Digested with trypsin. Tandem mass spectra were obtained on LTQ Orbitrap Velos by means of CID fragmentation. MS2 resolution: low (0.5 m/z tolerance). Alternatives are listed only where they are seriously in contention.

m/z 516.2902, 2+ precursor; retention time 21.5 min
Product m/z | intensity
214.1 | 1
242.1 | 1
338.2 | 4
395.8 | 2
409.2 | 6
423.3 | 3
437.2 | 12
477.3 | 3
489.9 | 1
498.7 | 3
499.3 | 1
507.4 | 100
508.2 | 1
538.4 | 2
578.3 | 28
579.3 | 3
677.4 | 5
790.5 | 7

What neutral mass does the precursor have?
The calculation (m/z − 1.00728) × 2 returns 1030.566 Da.

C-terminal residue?
Lysine (K)

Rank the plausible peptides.
QILVTTNDK
Certainty: 99%

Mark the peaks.
b2	242.1
b3-NH3	338.2
b4-NH3	437.2
y4	477.3
precursor-H2O^2	507.4
b5-NH3	538.4
y5	578.3
y5 iso1	579.3
y6	677.4
y7	790.5

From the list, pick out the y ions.
y4, y5, y6 and y7.